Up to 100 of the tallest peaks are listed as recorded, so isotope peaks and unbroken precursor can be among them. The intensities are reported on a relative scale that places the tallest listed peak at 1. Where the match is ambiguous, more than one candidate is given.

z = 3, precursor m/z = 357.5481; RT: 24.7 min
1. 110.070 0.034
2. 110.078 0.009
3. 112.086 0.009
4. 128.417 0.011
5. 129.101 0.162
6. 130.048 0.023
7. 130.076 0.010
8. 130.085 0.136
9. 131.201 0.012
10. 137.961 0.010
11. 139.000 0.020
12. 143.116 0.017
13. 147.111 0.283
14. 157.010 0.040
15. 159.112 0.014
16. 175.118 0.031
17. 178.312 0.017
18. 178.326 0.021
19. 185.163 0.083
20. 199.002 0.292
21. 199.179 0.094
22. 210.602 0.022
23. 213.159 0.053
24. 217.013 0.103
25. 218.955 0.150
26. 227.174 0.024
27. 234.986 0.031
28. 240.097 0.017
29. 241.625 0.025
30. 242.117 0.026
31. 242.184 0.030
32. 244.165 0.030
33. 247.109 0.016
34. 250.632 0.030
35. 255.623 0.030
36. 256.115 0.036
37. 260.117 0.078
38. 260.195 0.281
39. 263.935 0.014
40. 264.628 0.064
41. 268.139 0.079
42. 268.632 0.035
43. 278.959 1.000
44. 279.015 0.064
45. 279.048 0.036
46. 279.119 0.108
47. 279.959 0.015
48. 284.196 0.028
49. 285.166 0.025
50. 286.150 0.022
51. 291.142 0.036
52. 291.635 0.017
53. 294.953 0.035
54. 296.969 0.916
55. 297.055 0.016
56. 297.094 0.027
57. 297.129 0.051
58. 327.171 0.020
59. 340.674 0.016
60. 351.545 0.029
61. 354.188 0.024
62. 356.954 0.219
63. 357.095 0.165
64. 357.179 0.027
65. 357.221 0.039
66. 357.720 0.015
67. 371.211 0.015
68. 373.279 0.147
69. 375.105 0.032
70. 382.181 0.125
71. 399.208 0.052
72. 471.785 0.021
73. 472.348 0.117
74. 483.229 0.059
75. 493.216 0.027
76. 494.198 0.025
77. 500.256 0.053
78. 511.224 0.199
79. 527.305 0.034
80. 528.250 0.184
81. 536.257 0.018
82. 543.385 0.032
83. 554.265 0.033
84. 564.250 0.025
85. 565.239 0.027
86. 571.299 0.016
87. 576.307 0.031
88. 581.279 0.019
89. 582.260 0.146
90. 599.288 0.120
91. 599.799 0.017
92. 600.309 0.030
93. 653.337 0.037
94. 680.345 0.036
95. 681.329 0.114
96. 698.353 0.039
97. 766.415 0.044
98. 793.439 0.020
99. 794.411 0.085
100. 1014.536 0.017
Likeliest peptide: QRNEAVIIK [99%]
Modified residues: none | Elemental formula: C46H83N15O14 | Theoretical neutral mass: 1069.6244 Da | Error: -1.8 ppm | Explained intensity: 37% | Bonds covered: 8 of 8
Identified fragments:
imm R-NH3: 112.086
y1-H2O: 129.101
y1-NH3: 130.085
y1: 147.111
y2-H2O: 242.184
b4-H2O(2+): 255.623
b4-NH3(2+): 256.115
y2: 260.195
b4(2+): 264.628
b2-NH3: 268.139
internal AVI: 284.196
b2: 285.166
b5-H2O(2+): 291.142
b5-NH3(2+): 291.635
b6-H2O(2+): 340.674
p-H2O(3+): 351.545
a3: 371.211
y3: 373.279
b3-NH3: 382.181
b3: 399.208
y8(2+): 471.785
y4: 472.348
a4: 500.256
b4-NH3: 511.224
b4: 528.250
y5: 543.385
b5-H2O: 581.279
b5-NH3: 582.260
b5: 599.288
b6-H2O: 680.345
b6-NH3: 681.329
b6: 698.353
b7-NH3: 794.411

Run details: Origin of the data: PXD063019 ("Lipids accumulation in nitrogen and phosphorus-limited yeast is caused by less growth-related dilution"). Organisms in this study: Yarrowia lipolytica and Rhodotorula toruloides. Recorded for this sample: strain: IFO0880; material: cells; method: label-free data-dependent acquisition, Orbitrap Fusion Lumos. Protein cleavage by trypsin. The fragments were produced by HCD.